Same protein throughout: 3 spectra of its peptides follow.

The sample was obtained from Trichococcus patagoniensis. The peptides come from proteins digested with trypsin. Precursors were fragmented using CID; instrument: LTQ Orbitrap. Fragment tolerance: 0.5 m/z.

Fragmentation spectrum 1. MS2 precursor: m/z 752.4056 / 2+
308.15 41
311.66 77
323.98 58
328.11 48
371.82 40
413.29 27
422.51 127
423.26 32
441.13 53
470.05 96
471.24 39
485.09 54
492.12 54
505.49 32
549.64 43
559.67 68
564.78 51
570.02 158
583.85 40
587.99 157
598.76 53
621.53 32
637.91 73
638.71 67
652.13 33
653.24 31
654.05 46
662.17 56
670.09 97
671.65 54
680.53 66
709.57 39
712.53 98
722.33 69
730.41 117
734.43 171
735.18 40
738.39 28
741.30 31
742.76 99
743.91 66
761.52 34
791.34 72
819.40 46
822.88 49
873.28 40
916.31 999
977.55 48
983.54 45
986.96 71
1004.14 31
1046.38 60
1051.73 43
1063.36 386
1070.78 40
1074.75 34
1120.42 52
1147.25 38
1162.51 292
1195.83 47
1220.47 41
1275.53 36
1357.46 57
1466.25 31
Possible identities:
#1 EVIVFPGFFGYTK | 99%
Ions assigned:
308.15 41 none
311.66 77 none
323.98 58 b3-H2O
328.11 48 none
371.82 40 none
413.29 27 a4
422.51 127 none
423.26 32 b4-H2O
441.13 53 b4
470.05 96 none
471.24 39 none
485.09 54 none
492.12 54 none
505.49 32 none
549.64 43 none
559.67 68 none
564.78 51 none
570.02 158 b5-H2O
583.85 40 none
587.99 157 b5
598.76 53 none
621.53 32 none
637.91 73 none
638.71 67 none
652.13 33 none
653.24 31 none
654.05 46 none
662.17 56 none
670.09 97 none
671.65 54 none
680.53 66 none
709.57 39 none
712.53 98 none
722.33 69 none
730.41 117 none
734.43 171 none
735.18 40 none
738.39 28 none
741.30 31 none
742.76 99 none
743.91 66 none
761.52 34 none
791.34 72 none
819.40 46 y7
822.88 49 none
873.28 40 none
916.31 999 y8
977.55 48 none
983.54 45 none
986.96 71 none
1004.14 31 none
1046.38 60 y9-NH3
1051.73 43 none
1063.36 386 y9
1070.78 40 none
1074.75 34 none
1120.42 52 none
1147.25 38 none
1162.51 292 y10
1195.83 47 none
1220.47 41 none
1275.53 36 y11
1357.46 57 none
1466.25 31 none

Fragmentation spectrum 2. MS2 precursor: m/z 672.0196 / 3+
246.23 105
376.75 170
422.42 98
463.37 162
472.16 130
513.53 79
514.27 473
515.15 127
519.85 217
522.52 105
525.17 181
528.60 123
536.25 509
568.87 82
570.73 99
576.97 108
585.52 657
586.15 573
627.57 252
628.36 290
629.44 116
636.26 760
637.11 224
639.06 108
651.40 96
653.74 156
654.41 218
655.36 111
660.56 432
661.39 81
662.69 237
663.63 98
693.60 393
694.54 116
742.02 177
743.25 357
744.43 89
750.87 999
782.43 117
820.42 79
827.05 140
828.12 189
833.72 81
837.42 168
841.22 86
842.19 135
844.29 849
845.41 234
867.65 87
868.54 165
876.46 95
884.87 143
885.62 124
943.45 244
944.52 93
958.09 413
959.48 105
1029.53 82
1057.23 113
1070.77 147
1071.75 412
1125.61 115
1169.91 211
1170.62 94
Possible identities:
#1 YVNPKDAGLLVTDNPGNAR | 99%
Ions assigned:
246.23 105 y2
376.75 170 none
422.42 98 none
463.37 162 none
472.16 130 y9 2+
513.53 79 none
514.27 473 y5
515.15 127 y5 M+1
519.85 217 none
522.52 105 none
525.17 181 none
528.60 123 none
536.25 509 b10 2+
568.87 82 none
570.73 99 none
576.97 108 none
585.52 657 y11 2+
586.15 573 b11 2+
627.57 252 b12-H2O 2+
628.36 290 y6
629.44 116 y6 M+1
636.26 760 b12 2+
637.11 224 none
639.06 108 none
651.40 96 none
653.74 156 none
654.41 218 none
655.36 111 none
660.56 432 none
661.39 81 none
662.69 237 none
663.63 98 none
693.60 393 b13 2+
694.54 116 none
742.02 177 b14-H2O 2+
743.25 357 y7
744.43 89 y7 M+1
750.87 999 b14 2+
782.43 117 none
820.42 79 none
827.05 140 none
828.12 189 b16 2+
833.72 81 none
837.42 168 none
841.22 86 none
842.19 135 none
844.29 849 y8
845.41 234 none
867.65 87 none
868.54 165 none
876.46 95 none
884.87 143 b17 2+
885.62 124 none
943.45 244 y9
944.52 93 y9 M+1
958.09 413 none
959.48 105 none
1029.53 82 none
1057.23 113 none
1070.77 147 none
1071.75 412 b10
1125.61 115 none
1169.91 211 none
1170.62 94 b11

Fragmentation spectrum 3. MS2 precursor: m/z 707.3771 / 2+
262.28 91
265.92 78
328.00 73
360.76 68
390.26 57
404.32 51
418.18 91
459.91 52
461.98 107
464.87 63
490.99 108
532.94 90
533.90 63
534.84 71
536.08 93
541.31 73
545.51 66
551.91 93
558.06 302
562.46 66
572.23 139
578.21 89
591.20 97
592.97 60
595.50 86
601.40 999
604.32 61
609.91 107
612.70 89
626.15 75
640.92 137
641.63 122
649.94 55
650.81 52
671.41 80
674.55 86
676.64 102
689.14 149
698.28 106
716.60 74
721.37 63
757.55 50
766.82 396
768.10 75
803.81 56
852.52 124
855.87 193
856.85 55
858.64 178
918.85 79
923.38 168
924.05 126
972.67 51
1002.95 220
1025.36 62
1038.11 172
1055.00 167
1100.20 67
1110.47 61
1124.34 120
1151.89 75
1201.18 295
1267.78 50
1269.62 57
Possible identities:
#1 VLYDAFFPAKKD | 99%
Ions assigned:
262.28 91 none
265.92 78 none
328.00 73 none
360.76 68 none
390.26 57 y3
404.32 51 none
418.18 91 none
459.91 52 none
461.98 107 y8 2+
464.87 63 none
490.99 108 b4
532.94 90 none
533.90 63 none
534.84 71 none
536.08 93 none
541.31 73 none
545.51 66 none
551.91 93 none
558.06 302 y5
562.46 66 none
572.23 139 none
578.21 89 none
591.20 97 none
592.97 60 none
595.50 86 none
601.40 999 y10 2+
604.32 61 none
609.91 107 none
612.70 89 none
626.15 75 none
640.92 137 b11 2+
641.63 122 none
649.94 55 none
650.81 52 none
671.41 80 none
674.55 86 none
676.64 102 none
689.14 149 none
698.28 106 precursor-H2O 2+
716.60 74 none
721.37 63 none
757.55 50 none
766.82 396 none
768.10 75 none
803.81 56 none
852.52 124 none
855.87 193 none
856.85 55 none
858.64 178 none
918.85 79 none
923.38 168 y8
924.05 126 none
972.67 51 none
1002.95 220 none
1025.36 62 none
1038.11 172 y9
1055.00 167 none
1100.20 67 none
1110.47 61 none
1124.34 120 a10
1151.89 75 none
1201.18 295 y10
1267.78 50 none
1269.62 57 none

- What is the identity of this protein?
  Aspartokinase (C8U37_105124, A0A2T5IN30).

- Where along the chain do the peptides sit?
  YVNPKDAGLLVTDNPGNAR (140-158), EVIVFPGFFGYTK (175-187), VLYDAFFPAKKD (442-453).

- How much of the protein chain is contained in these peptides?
  Of the 453 residues in the protein, the peptides cover 44, or 10%.